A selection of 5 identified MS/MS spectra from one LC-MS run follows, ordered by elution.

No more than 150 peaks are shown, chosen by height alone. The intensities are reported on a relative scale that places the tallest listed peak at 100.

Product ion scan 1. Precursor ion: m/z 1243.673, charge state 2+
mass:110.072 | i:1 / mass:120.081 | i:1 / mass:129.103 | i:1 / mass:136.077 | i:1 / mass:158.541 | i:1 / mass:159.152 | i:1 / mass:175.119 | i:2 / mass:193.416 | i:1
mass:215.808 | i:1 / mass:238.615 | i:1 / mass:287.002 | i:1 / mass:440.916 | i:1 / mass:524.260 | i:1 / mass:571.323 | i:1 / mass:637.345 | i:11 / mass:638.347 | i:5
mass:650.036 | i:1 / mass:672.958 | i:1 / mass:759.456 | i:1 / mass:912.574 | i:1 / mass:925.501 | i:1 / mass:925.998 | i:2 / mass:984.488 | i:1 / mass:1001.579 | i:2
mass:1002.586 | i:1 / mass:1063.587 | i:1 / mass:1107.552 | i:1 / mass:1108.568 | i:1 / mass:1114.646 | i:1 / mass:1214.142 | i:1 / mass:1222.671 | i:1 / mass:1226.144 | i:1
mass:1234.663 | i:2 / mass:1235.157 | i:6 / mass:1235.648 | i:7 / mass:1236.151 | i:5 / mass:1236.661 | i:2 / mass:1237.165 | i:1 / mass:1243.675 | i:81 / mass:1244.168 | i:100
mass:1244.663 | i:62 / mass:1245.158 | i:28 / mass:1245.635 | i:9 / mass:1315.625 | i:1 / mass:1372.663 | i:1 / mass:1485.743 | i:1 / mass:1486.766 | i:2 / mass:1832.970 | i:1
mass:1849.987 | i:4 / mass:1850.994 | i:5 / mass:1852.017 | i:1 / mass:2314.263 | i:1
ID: LFTRQLLELHQGQGLDIYWR
Est. probability: 0.90
Assignments:
1244.168: p^2+ isotope
1243.675: p^2+
1244.663: p^2+ 2nd isotope
1245.158: p^2+ 3rd isotope
637.345: y4
1235.157: p-NH3^2+
638.347: y4 isotope
1850.994: b16 isotope
1849.987: b16
175.119: y1
1001.579: b8
1234.663: p-H2O^2+
1485.743: y12
1002.586: b8 isotope
1063.587: b18^2+
925.501: b16^2+
524.260: y3
1372.663: y11
110.072: imm H
1832.970: b16-NH3
1114.646: b9
1107.552: y9
759.456: b6
136.077: imm Y
120.081: imm F

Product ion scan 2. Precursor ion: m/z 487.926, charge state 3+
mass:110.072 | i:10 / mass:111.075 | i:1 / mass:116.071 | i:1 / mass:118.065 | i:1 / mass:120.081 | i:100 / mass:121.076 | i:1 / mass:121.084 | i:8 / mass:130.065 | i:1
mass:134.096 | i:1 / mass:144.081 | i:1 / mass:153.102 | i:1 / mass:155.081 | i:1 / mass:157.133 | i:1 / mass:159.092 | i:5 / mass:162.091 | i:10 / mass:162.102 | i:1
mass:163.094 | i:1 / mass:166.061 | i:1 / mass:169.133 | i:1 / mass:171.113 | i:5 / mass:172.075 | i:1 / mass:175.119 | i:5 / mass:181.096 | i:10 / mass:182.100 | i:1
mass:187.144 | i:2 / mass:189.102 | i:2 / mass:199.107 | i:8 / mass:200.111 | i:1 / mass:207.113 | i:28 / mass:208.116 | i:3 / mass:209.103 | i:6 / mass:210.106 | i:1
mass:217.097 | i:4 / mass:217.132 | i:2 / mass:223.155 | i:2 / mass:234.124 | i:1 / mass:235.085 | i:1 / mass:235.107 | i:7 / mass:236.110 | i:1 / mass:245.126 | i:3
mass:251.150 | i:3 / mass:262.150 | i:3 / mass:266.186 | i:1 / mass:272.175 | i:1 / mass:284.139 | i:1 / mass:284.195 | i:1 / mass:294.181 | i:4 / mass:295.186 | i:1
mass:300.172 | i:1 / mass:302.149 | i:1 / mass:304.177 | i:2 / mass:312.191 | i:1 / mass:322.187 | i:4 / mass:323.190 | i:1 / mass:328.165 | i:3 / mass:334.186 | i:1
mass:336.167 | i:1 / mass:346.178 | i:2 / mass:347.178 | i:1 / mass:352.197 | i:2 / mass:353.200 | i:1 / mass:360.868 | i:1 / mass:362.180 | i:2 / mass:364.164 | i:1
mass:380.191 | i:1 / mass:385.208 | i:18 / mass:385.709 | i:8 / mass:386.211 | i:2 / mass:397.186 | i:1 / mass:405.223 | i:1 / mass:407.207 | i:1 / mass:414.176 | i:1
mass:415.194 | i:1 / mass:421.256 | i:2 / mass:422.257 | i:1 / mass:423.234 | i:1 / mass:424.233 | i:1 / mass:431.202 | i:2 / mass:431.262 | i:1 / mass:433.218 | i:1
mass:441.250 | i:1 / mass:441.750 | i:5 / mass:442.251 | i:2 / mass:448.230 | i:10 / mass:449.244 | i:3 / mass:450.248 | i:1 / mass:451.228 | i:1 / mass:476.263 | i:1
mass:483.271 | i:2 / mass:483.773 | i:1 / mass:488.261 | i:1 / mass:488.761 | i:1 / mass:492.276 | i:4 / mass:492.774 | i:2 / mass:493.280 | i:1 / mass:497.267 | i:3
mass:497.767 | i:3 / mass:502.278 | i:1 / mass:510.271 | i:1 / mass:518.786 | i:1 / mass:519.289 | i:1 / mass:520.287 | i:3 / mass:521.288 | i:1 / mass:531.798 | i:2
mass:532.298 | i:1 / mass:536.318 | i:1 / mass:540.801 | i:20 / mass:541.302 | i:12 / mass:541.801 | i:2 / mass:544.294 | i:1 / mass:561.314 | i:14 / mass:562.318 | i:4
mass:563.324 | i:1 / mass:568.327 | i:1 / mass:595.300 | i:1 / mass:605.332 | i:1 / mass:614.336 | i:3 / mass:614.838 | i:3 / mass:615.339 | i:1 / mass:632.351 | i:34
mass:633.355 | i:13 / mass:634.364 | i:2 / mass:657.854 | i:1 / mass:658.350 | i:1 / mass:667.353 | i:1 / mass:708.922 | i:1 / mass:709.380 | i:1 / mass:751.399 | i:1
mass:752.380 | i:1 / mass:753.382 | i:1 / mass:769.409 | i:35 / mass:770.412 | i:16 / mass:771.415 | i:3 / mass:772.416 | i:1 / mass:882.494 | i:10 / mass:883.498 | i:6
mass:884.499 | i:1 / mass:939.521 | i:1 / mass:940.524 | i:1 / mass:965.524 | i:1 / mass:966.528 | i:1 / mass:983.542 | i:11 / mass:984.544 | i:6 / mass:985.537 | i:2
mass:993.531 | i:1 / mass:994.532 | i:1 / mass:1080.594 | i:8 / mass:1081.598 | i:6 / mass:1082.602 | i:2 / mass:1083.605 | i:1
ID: FSFPTIHAIWSR
Est. probability: 0.99
Assignments:
120.081: imm F
769.409: y6
632.351: y5
207.113: a2
540.801: y9^2+
385.208: y6^2+
770.412: y6 isotope
561.314: y4
633.355: y5 isotope
541.302: y9^2+ isotope
983.542: y8
882.494: y7
181.096: PT-H2O internal
110.072: imm H
448.230: y3
199.107: PT internal
1080.594: y9
385.709: y6^2+ isotope
121.084: imm F isotope
235.107: b2
984.544: y8 isotope
1081.598: y9 isotope
209.103: HA internal
883.498: y7 isotope
171.113: PT-CO internal
175.119: y1
159.092: imm W
441.750: y7^2+
322.187: IHA internal
562.318: y4 isotope
492.276: y8^2+
294.181: PTI-H2O internal
217.097: b2-H2O
208.116: a2 isotope
771.415: y6 2nd isotope
614.336: y10^2+
251.150: IH internal
520.287: PTIHA internal
245.126: y2-NH3
614.838: y10^2+ isotope
328.165: FPT-H2O internal
262.150: y2
431.202: y3-NH3
492.774: y8^2+ isotope
541.801: y9^2+ 2nd isotope
442.251: y7^2+ isotope
634.364: y5 2nd isotope
352.197: TIH internal
531.798: y9-H2O^2+
386.211: y6^2+ 2nd isotope
346.178: FPT internal
483.271: y8-H2O^2+
223.155: IH-CO internal
1082.602: y9 2nd isotope
752.380: y6-NH3
884.499: y7 2nd isotope
312.191: PTI internal
532.298: y9-H2O^2+ isotope
483.773: y8-H2O^2+ isotope
364.164: b3-H2O
423.234: TIHA internal
334.186: TIH-H2O internal
615.339: y10^2+ 2nd isotope
200.111: PT internal isotope
360.868: y9^3+
182.100: PT-H2O internal isotope
605.332: y10-H2O^2+
236.110: b2 isotope
751.399: y6-H2O
753.382: y6-NH3 isotope
657.854: y11^2+
658.350: y11^2+ isotope
295.186: PTI-H2O internal isotope
353.200: TIH internal isotope
772.416: y6 3rd isotope
521.288: PTIHA internal isotope
563.324: y4 2nd isotope
451.228: b8^2+
210.106: HA internal isotope
272.175: IW-CO internal
323.190: IHA internal isotope
1083.605: y9 3rd isotope
965.524: y8-H2O
493.280: y8^2+ 2nd isotope
347.178: FPT internal isotope
111.075: imm H isotope
300.172: IW internal

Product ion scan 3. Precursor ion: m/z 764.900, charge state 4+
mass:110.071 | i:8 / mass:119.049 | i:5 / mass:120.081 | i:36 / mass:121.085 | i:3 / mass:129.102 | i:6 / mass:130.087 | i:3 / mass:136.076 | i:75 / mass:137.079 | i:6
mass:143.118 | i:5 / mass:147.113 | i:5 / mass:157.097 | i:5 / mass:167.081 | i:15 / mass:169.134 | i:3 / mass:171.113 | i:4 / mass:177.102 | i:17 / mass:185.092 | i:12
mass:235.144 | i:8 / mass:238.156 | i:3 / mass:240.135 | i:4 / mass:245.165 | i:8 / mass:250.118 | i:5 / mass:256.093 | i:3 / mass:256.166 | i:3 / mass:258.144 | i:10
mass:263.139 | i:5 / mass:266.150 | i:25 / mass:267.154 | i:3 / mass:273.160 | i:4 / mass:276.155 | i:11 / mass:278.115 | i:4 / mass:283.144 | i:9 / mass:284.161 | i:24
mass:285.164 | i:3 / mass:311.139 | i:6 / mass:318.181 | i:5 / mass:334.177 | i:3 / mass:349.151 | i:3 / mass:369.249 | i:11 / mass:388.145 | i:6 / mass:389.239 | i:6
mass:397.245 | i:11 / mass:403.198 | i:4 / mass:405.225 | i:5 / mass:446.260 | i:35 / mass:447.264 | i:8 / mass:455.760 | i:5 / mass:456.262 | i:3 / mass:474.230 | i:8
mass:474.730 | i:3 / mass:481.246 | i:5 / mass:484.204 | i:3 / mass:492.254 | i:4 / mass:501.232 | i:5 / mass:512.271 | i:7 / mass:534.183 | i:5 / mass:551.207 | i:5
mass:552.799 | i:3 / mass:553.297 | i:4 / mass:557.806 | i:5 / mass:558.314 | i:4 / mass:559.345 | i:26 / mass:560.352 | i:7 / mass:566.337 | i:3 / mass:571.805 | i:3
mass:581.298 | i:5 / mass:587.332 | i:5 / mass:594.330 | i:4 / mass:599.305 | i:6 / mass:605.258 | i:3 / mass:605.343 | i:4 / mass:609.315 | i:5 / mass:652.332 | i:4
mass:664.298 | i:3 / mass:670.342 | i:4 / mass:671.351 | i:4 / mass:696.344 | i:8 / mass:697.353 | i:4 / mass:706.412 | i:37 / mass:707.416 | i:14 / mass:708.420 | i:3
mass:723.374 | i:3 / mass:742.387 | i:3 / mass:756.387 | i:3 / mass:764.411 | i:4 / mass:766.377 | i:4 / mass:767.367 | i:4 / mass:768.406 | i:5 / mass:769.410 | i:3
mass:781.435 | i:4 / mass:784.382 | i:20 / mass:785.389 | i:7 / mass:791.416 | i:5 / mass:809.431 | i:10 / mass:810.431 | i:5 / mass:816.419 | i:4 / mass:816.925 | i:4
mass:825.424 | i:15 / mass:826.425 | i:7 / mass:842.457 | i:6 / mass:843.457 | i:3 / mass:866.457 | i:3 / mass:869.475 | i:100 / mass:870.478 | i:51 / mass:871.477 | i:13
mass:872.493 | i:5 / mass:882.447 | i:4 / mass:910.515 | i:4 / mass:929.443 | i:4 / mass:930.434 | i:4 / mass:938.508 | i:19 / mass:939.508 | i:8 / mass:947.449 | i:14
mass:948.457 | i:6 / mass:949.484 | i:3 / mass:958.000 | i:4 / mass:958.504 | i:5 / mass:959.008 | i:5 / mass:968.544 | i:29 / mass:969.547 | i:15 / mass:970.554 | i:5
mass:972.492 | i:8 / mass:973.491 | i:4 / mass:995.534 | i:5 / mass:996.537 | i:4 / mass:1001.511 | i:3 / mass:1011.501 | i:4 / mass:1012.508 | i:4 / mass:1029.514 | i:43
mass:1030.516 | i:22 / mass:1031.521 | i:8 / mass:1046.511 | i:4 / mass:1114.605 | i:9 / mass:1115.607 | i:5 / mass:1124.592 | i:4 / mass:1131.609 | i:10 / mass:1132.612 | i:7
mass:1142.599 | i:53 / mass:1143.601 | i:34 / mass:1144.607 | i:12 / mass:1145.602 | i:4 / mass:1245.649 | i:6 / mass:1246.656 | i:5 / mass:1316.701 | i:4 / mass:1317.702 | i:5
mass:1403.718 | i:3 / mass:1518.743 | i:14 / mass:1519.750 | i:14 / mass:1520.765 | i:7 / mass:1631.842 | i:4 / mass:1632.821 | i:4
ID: GFPVAHSIYGIPSVIN[Deamidated]SANYVYFLGLEK
Est. probability: 0.98
Assignments:
869.475: y7
136.076: imm Y
1142.599: b11
870.478: y7 isotope
1029.514: b10
706.412: y6
120.081: imm F
446.260: y4
1143.601: b11 isotope
968.544: y8
559.345: y5
266.150: PSV-H2O internal
284.161: PSV internal
1030.516: b10 isotope
177.102: a2
969.547: y8 isotope
167.081: PS-H2O internal
1518.743: y13
707.416: y6 isotope
1519.750: y13 isotope
871.477: y7 2nd isotope
1144.607: b11 2nd isotope
185.092: PS internal
397.245: IPSV internal
276.155: y2
258.144: y2-H2O
809.431: b8
1131.609: y9
283.144: YF-CO internal
1114.605: a11
972.492: b9
696.344: b7
235.144: YV-CO internal
1031.521: b10 2nd isotope
110.071: imm H
447.264: y4 isotope
560.352: y5 isotope
512.271: PSVIN[Deamidated] internal
1520.765: y13 2nd isotope
1132.612: y9 isotope
129.102: y1-H2O
599.305: PSVIN[Deamidated]S internal
389.239: y3
311.139: YF internal
1245.649: y10
137.079: imm Y isotope
388.145: N[Deamidated]SAN internal
318.181: FLG internal
609.315: b6
958.504: y17^2+ isotope
263.139: YV internal
970.554: y8 2nd isotope
405.225: PVAH internal
810.431: b8 isotope
1115.607: a11 isotope
157.097: PS-CO internal
250.118: NY-CO internal
147.113: y1
481.246: YFLG internal
1246.656: y10 isotope
791.416: b8-H2O
959.008: y17^2+ 2nd isotope
143.118: VA-CO internal
973.491: b9 isotope
171.113: VA internal
605.343: PVAHSI internal
1011.501: b10-H2O
1012.508: b10-H2O isotope
1631.842: y14
492.254: PVAHS internal
1145.602: b11 3rd isotope
697.353: b7 isotope
816.419: y14^2+
278.115: NY internal
781.435: a8
816.925: y14^2+ isotope
958.000: y17^2+
267.154: PSV-H2O internal isotope
571.805: b11^2+
285.164: PSV internal isotope
949.484: y17-NH3^2+
708.420: y6 2nd isotope
121.085: imm F isotope
130.087: y1-NH3
349.151: ANY internal
334.177: IYG internal
1403.718: y12

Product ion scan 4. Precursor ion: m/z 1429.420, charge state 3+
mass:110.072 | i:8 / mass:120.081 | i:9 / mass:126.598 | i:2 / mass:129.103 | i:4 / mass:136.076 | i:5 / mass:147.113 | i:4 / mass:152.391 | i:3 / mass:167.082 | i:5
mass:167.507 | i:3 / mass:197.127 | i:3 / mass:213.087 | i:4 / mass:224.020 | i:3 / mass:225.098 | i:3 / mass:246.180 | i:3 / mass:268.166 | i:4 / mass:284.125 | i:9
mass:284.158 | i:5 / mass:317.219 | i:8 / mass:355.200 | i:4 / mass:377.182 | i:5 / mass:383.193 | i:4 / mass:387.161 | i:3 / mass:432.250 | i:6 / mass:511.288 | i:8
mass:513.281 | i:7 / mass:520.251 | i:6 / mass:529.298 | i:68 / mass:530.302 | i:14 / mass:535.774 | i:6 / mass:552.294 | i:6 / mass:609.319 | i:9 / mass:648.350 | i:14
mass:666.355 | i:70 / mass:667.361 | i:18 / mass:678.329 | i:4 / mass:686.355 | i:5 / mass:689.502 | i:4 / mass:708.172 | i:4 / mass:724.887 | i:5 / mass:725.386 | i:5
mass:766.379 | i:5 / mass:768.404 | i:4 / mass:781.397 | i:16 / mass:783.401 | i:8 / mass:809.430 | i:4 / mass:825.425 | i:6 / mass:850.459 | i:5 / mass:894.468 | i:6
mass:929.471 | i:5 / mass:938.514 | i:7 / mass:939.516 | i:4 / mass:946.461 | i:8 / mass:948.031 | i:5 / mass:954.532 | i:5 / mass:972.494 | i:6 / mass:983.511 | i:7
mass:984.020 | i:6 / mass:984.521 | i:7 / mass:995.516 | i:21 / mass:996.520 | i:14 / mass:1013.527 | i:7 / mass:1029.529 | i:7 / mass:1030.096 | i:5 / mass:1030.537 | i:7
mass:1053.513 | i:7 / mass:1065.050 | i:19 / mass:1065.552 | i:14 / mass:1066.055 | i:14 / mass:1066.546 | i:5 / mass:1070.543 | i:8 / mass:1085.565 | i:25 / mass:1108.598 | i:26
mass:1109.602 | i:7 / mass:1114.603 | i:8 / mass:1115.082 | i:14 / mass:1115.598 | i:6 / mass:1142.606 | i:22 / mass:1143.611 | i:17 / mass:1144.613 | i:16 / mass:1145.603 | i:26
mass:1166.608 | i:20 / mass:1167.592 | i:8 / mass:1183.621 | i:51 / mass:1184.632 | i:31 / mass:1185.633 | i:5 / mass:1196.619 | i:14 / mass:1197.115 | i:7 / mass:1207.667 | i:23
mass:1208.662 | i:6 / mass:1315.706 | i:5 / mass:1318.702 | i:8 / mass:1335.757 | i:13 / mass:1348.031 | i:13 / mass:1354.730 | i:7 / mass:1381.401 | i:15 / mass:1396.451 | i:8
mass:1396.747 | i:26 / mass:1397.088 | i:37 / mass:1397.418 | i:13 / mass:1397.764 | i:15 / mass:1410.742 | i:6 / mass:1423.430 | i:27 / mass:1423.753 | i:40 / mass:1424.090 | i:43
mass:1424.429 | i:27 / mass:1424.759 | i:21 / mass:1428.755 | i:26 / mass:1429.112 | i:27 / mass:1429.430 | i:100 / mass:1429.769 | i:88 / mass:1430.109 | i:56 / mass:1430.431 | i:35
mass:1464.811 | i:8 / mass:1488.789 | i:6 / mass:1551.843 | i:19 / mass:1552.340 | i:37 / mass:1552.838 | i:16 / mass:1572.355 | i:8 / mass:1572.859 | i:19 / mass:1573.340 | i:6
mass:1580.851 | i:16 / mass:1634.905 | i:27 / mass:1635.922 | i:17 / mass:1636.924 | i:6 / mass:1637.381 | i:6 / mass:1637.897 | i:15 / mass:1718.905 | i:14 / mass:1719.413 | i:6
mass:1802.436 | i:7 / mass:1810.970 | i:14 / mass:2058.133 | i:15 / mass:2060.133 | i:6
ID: [Acetyl]-GFPVAHSIYGIPSVINSANYVYFLGLEKVLTLDHPDAVK
Est. probability: 0.90
Assignments:
1429.430: p^3+
1429.769: p^3+ isotope
666.355: y6
529.298: y5
1430.109: p^3+ 2nd isotope
1424.090: p-H2O^3+ 2nd isotope
1423.753: p-H2O^3+ isotope
1552.340: y28^2+ isotope
1424.429: p-H2O^3+ 3rd isotope
1423.430: p-H2O^3+
1634.905: y15
1108.598: y10
1207.667: y11
995.516: y9
1166.608: b11-H2O
1551.843: y28^2+
667.361: y6 isotope
1635.922: y15 isotope
1552.838: y28^2+ 2nd isotope
781.397: y7
1580.851: b15
2058.133: y18
648.350: y6-H2O
1810.970: b33^2+
996.520: y9 isotope
530.302: y5 isotope
1196.619: b22^2+
1115.082: b21^2+
1335.757: y12
120.081: imm F
284.125: PDA internal
317.219: y3
1464.811: y13
511.288: y5-H2O
110.072: imm H
1802.436: b33-NH3^2+
1109.602: y10 isotope
1053.513: b10-H2O
1197.115: b22^2+ isotope
1636.924: y15 2nd isotope
1208.662: y11 isotope
1637.381: b30-H2O^2+
894.468: y8
432.250: y4
284.158: PSV internal
136.076: imm Y
725.386: b14-H2O^2+
377.182: NYV internal
948.031: y17^2+
809.430: y15-NH3^2+
147.113: y1
213.087: PD internal
268.166: PVA internal
383.193: PDAV internal
129.103: y1-H2O
355.200: GIPS internal
387.161: NSAN internal
197.127: PV internal
246.180: y2
225.098: HS internal

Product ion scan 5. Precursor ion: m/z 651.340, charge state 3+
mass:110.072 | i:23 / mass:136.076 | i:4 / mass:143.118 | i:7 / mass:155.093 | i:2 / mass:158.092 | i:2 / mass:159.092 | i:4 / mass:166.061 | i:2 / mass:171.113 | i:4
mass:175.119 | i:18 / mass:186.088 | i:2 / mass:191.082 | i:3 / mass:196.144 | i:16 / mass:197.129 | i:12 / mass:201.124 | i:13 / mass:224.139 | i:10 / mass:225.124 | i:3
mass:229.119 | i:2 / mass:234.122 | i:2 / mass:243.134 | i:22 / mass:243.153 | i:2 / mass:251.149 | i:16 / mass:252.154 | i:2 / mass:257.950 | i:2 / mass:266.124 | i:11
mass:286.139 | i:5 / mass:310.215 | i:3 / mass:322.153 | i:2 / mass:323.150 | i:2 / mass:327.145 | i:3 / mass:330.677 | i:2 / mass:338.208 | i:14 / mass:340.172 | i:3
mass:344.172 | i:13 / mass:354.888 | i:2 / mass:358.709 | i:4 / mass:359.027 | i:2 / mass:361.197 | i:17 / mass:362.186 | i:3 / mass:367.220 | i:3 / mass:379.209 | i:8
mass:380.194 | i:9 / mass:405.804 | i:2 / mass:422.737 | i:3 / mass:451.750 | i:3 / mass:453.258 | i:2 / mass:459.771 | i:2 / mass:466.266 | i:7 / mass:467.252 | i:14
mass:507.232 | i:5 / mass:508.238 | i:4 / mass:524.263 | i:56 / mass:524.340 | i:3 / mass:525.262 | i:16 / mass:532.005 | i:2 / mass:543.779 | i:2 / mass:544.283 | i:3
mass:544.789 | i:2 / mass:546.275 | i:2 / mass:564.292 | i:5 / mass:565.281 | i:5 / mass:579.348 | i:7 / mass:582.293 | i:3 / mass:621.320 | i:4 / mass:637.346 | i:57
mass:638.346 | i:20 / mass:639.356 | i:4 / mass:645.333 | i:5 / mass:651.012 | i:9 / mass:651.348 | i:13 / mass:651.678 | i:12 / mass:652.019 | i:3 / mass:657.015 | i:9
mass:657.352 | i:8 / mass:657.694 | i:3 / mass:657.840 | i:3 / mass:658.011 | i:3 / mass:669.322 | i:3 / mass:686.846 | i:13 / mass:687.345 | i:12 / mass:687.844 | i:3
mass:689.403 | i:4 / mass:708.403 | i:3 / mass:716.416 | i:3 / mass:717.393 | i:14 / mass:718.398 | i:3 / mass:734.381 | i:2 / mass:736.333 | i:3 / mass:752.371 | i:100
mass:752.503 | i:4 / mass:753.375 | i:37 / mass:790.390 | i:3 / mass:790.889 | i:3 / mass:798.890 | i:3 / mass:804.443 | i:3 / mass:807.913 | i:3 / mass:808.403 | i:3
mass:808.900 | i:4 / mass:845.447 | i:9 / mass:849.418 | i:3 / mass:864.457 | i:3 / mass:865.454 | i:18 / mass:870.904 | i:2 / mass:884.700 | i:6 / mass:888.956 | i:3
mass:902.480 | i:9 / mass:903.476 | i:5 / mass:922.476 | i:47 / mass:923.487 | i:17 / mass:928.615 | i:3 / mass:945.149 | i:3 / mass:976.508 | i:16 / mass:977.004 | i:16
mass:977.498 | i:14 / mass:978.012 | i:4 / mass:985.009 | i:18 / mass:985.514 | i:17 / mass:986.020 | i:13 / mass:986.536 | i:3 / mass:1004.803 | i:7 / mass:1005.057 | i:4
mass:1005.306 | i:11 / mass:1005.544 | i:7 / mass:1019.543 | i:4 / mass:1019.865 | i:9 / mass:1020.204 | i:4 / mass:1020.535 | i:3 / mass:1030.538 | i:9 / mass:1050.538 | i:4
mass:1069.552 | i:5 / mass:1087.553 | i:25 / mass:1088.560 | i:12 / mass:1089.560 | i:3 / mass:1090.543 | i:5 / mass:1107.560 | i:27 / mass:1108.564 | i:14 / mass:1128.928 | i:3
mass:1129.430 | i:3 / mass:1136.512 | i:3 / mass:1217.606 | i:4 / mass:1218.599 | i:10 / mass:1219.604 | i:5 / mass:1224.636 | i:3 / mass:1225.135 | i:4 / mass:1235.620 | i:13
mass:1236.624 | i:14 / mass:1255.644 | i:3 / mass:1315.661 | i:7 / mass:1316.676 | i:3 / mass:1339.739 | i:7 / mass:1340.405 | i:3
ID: [Gln->pyro-Glu]-QLLELHQGQGLDIYWR
Est. probability: 0.99
Assignments:
752.371: y5
637.346: y4
524.263: y3
922.476: y7
753.375: y5 isotope
1107.560: y9
1087.553: b10
110.072: imm H
243.134: LE internal
638.346: y4 isotope
175.119: y1
865.454: y6
923.487: y7 isotope
361.197: y2
976.508: p^2+
251.149: LH internal
525.262: y3 isotope
977.004: p^2+ isotope
1108.564: y9 isotope
977.498: p^2+ 2nd isotope
717.393: b6
338.208: b3
467.252: b4
1236.624: y10 isotope
686.846: y11^2+
344.172: y2-NH3
1235.620: y10
201.124: LD-CO internal
687.345: y11^2+ isotope
1088.560: b10 isotope
197.129: a2
266.124: HQ internal
1218.599: y10-NH3
902.480: b8
1030.538: b9
380.194: ELH internal
845.447: b7
379.209: LHQ internal
143.118: GL-CO internal
1315.661: b12
286.139: GLD internal
1090.543: y9-NH3
645.333: p-H2O^3+
1069.552: b10-H2O
1219.604: y10-NH3 isotope
507.232: y3-NH3
903.476: b8 isotope
136.076: imm Y
1050.538: y8
689.403: a6
1217.606: y10-H2O
171.113: GL internal
159.092: imm W
544.283: b10^2+
807.913: y13^2+
1089.560: b10 2nd isotope
225.124: b2
310.215: a3
362.186: ELH-H2O internal
798.890: y13-H2O^2+
864.457: y14^2+
687.844: y11^2+ 2nd isotope
718.398: b6 isotope
544.789: b10^2+ isotope
734.381: y12-H2O^2+
229.119: LD internal
186.088: QG internal
252.154: LH internal isotope
158.092: y1-NH3

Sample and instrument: The material is from Homo sapiens. The digesting enzyme was trypsin. Frag. method: HCD.